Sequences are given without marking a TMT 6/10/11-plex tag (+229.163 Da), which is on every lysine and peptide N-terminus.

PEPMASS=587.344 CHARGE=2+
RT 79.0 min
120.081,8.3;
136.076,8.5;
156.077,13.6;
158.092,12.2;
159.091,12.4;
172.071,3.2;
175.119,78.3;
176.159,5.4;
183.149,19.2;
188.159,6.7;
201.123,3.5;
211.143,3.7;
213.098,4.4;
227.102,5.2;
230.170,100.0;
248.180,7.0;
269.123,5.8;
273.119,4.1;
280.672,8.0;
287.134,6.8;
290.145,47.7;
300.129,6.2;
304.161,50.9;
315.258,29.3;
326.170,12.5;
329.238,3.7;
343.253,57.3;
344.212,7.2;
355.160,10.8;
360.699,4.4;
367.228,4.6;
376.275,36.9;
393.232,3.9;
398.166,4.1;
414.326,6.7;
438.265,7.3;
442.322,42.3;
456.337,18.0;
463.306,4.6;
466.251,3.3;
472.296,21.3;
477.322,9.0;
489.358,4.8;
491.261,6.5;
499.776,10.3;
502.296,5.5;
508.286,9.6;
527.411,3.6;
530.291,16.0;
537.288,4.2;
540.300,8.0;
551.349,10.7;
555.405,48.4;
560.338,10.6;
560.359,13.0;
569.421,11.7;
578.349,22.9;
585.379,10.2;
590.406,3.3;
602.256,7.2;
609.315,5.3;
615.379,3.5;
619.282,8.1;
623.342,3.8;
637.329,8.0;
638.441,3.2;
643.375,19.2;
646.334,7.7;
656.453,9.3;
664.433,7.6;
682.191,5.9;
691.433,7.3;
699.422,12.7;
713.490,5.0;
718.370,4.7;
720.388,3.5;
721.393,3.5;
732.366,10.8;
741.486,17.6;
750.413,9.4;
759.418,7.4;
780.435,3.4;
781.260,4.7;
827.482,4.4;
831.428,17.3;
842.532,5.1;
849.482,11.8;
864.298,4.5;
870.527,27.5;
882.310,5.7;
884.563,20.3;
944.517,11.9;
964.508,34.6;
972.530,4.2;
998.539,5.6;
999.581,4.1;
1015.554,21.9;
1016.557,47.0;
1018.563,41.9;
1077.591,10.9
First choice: LVIWEER - very high
Modifications: only the fixed ones | Molecular formula: C52[13C]4H89N12[15N]O14 | Theoretical neutral mass: 1172.6756 Da | Share of listed intensity explained: 40% | Precursor neutral mass: 1172.673 Da
Assignments: intact tag 230.170, y(1) 175.119, b(1) 343.253, y(2) 304.161, b(3) 555.405, b(2) 442.322, a(1) 315.258, b(5) 870.527, b(4) 741.486, y(6) 831.428, Imm-W 159.091, y(1)-NH3 158.092, y(5) 732.366, y(4) 619.282, y(4)-NH3 602.256, y(2)-NH3 287.134, a(2) 414.326, a(5) 842.532, a(4) 713.490, a(3) 527.411

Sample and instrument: Sample: Drosophila melanogaster. Cleavage enzyme: trypsin. Spectra from Orbitrap Fusion, fragmentation method HCD.